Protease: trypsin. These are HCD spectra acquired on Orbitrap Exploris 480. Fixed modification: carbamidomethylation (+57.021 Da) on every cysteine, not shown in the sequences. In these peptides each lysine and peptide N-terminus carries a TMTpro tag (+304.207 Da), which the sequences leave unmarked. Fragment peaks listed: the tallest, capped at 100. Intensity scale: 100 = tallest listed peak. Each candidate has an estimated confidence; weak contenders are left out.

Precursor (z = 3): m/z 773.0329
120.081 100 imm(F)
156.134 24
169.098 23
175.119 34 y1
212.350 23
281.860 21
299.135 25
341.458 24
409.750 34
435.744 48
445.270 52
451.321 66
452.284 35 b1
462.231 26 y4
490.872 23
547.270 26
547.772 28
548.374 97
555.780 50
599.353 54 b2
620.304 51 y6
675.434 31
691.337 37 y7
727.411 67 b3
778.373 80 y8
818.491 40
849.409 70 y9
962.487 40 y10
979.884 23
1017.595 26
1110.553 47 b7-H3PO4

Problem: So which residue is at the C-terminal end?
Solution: It is arginine (R).

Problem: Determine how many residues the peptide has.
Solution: 18 residues in total.

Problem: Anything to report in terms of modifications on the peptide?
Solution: Yes. Modification(s): phosphorylation on S5.

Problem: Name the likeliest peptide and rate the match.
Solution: FFQGS[Phospho]QEFLASASASAER - firm, 99%

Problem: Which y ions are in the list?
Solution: y1, y4, y6, y7, y8, y9 and y10.

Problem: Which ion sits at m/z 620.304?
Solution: m/z 620.304 is labelled y6, which refers to the last 6 residues (SASAER), charge 1+.